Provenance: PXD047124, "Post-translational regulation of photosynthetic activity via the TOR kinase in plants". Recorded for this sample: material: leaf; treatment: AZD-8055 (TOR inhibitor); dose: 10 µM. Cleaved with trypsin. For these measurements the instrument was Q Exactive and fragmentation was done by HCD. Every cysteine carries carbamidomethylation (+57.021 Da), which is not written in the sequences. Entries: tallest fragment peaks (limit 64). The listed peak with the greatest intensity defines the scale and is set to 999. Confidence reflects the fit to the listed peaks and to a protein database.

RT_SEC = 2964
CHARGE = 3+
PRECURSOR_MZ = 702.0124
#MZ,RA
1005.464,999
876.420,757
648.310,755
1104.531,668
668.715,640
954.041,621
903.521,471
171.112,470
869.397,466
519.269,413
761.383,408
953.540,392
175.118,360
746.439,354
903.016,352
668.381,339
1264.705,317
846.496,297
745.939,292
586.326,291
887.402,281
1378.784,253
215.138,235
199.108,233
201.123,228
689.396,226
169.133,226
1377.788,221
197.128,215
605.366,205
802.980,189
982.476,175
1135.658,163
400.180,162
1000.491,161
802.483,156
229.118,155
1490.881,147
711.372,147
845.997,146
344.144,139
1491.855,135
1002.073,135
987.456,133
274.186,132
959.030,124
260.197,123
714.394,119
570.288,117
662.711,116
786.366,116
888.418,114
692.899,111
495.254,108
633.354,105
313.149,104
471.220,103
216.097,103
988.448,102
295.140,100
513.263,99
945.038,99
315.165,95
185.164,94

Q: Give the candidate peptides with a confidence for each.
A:
- VAVDGQSETIVEDIENMVR: 99%

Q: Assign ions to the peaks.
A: b_2+ (171.112), y_1+ (175.118), y_2+ (274.186), int VED (344.144), int VDGQ (400.180), y_4+ (519.269), b_6+ (570.288), y_5+ (648.310), b_8+ (786.366), b_9-H2O+ (869.397), y_7+ (876.420), b_9+ (887.402), b_10-H2O+ (982.476), y_8-H2O+ (987.456), b_10+ (1000.491), y_8+ (1005.464), y_9+ (1104.531)
Probably co-isolated: VPTNSLLIENFLRPFTLK (3+), giving b_2+ (197.128), y_2+ (260.197), y_5+ (605.366), y_9+ (1135.658), y_10+ (1264.705), y_11+ (1377.788)